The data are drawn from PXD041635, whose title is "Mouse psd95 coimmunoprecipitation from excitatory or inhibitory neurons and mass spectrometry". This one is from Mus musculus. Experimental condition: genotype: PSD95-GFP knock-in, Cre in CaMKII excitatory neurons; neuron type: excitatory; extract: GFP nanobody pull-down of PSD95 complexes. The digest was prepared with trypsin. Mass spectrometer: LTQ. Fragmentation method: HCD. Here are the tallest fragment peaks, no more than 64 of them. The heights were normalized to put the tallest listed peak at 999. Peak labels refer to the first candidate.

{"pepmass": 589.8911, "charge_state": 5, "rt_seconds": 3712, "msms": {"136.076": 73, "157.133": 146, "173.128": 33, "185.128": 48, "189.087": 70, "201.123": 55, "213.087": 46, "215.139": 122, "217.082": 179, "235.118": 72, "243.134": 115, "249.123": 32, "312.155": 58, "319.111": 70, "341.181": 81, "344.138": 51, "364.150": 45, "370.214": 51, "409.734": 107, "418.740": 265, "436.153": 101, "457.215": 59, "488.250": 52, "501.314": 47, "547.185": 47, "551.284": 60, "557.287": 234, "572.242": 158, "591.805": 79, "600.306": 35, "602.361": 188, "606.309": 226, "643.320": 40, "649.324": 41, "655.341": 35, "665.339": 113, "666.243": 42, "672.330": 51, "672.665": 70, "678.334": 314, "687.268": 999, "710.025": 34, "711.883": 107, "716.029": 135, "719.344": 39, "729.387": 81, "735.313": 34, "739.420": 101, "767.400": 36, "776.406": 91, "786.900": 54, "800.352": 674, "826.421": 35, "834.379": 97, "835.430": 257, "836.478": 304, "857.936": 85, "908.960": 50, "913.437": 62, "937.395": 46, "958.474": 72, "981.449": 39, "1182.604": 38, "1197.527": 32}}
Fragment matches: 501.31 [y4]; 602.36 [y5]; 739.42 [y6]; 370.21 [y6^2]; 836.48 [y7]; 418.74 [y7^2]; 1182.60 [y11]; 591.81 [y11^2]; 665.34 [y12^2]; 729.39 [y13^2]; 786.90 [y14^2]; 835.43 [y15^2]; 557.29 [y15^3]; 908.96 [y16^2]; 606.31 [y16^3]; 649.32 [y17^3]; 678.33 [y18^3]; 716.03 [y19^3]; 457.22 [b4]; 572.24 [b5]; 687.27 [b6]; 344.14 [b6^2]; 800.35 [b7]; 913.44 [b8]; 409.73 [y7-H2O^2]; 826.42 [y15-H2O^2]; 173.13 [internal LS-CO]; 189.09 [internal SE-CO]; 201.12 [internal LS]; 213.09 [internal PD]; 217.08 [internal SE]; 235.12 [internal PH]; 341.18 [internal PDK]; 364.15 [internal SEF]; 488.25 [internal FPDK]
First choice: DRANDDLLSEFPDKFGSCVPHTTRPK
ID confidence: near certain
Runners-up: none in contention
Modified residues: none | Molecular formula: C127H197N37O42S | Monoisotopic mass: 2944.4138 Da | Precursor error: +1.8 ppm | Intensity explained: 74% | Bonds covered: 16 of 25 | Measured neutral mass: 2944.419 Da | Order taken from the database: D1-N4, G16-V19, T23-K26